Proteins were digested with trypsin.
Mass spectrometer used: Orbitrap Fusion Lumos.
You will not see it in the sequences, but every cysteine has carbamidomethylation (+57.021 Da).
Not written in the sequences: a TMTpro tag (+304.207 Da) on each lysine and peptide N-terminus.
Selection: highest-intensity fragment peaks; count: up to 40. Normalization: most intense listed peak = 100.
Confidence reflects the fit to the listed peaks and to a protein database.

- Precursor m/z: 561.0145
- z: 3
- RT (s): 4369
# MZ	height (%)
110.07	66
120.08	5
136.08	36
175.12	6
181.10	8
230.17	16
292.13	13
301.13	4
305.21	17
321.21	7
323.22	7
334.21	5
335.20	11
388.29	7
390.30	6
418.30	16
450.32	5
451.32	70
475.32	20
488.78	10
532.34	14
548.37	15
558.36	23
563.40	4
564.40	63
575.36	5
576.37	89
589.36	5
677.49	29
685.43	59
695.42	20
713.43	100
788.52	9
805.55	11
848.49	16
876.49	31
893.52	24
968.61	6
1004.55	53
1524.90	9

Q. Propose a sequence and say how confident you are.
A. LGTHYQIIK 99%

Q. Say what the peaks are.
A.
  451.32 y1
  564.40 y2
  677.49 y3
  805.55 y4
  968.61 y5
  418.30 b1
  475.32 b2
  576.37 b3
  713.43 b4
  876.49 b5
  1004.55 b6
  788.52 y4-NH3
  558.36 b3-H2O
  695.42 b4-H2O
  390.30 a1
  548.37 a3
  685.43 a4
  848.49 a5
  292.13 internal YQ
  301.13 internal HY
  110.07 immonium H
  136.08 immonium Y
  305.21 intact tag

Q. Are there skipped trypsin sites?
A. Zero missed sites.

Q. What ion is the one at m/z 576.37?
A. The peak at m/z 576.37 is b3: the first 3 residues (LGT), charge 1+.